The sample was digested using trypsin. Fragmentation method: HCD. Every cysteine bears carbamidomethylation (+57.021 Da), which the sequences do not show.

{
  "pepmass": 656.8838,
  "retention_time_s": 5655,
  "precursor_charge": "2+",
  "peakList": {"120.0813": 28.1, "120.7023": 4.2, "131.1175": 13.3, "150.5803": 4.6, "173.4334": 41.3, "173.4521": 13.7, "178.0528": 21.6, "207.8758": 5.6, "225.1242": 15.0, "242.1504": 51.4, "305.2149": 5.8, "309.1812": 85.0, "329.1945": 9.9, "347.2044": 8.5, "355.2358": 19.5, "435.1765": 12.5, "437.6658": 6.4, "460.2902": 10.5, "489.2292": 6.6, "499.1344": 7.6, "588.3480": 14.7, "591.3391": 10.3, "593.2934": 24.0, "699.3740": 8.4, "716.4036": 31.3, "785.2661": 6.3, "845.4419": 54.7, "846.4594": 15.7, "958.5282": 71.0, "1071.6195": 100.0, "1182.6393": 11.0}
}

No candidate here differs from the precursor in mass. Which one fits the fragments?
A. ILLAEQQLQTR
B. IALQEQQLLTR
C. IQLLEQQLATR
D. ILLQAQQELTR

C, which is IQLLEQQLATR. Series b and y, matched ions: 0 for A, 0 for B, 9 for C and 1 for D.

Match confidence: very strong, 99%
What each peak is: y3 (347.2044), y4 (460.2902), y5 (588.3480), y6 (716.4036), y7 (845.4419), y8 (958.5282), y9 (1071.6195), b2 (242.1504), b3 (355.2358), y3-H2O (329.1945), y6-NH3 (699.3740), y10-NH3 (1182.6393), y10-H2O^2+ (591.3391), b2-NH3 (225.1242)